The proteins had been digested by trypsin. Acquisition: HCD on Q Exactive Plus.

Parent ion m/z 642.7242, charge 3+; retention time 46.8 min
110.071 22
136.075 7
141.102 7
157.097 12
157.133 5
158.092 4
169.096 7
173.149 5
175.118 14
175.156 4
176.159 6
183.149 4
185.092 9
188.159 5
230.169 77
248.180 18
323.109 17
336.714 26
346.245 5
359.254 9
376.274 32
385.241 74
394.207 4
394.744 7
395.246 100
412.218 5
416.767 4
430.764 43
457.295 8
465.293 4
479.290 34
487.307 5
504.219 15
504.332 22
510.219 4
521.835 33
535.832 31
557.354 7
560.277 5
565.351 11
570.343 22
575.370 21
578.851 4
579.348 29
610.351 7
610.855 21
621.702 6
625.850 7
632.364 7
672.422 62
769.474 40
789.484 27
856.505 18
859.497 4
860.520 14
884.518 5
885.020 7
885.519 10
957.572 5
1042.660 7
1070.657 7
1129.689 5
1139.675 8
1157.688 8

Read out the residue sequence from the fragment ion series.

The precursor ion at m/z 642.7242 carries charge 3+, so its neutral mass is 1925.151 Da.

y-ion series, C-terminus onward, starting at 19.018 (water plus a proton):
y1 376.274: +357.256 = K(+229.16)
y2 504.332: +128.058 = Q
y3 575.370: +71.038 = A
y4 672.422: +97.052 = P
y5 769.474: +97.052 = P
y6 856.505: +87.031 = S
Step from the last y ion to MH+: 1069.65 = unidentified residues

b series, reading in from the N-terminus, initial value a proton (1.007):
b? 789.484: +788.477 = unidentified residues
b? 860.520: +71.036 = A
b? 957.572: +97.052 = P
b? 1070.657: +113.085 = L/I
b? 1157.688: +87.031 = S

Result: [788.477 Da]APLSPPAQK[TMT6plex], incomplete where a mass is shown. L = Leu or Ile.

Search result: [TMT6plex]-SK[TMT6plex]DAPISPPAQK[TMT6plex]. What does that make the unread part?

[TMT6plex]-SK[TMT6plex]D weighs 788.480, for the gap of 788.477.
Its calculated mass is 1925.155 Da, and the precursor gives 1925.151.

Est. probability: 99%
Peak assignments: 141.102 is int(AP-CO) | 157.097 is int(SP-CO) | 169.096 is int(AP) | 185.092 is int(SP) | 230.169 is intact tag | 336.714 is y4 2+ | 376.274 is y1 | 385.241 is y5 2+ | 394.207 is int(PPAQ) | 395.246 is b3 2+ | 430.764 is b4 2+ | 479.290 is b5 2+ | 487.307 is y2-NH3 | 504.332 is y2 | 535.832 is b6 2+ | 570.343 is b7-H2O 2+ | 575.370 is y3 | 579.348 is b7 2+ | 672.422 is y4 | 769.474 is y5 | 789.484 is b3 | 856.505 is y6 | 860.520 is b4 | 957.572 is b5 | 1042.660 is a6 | 1070.657 is b6 | 1129.689 is a7 | 1139.675 is b7-H2O | 1157.688 is b7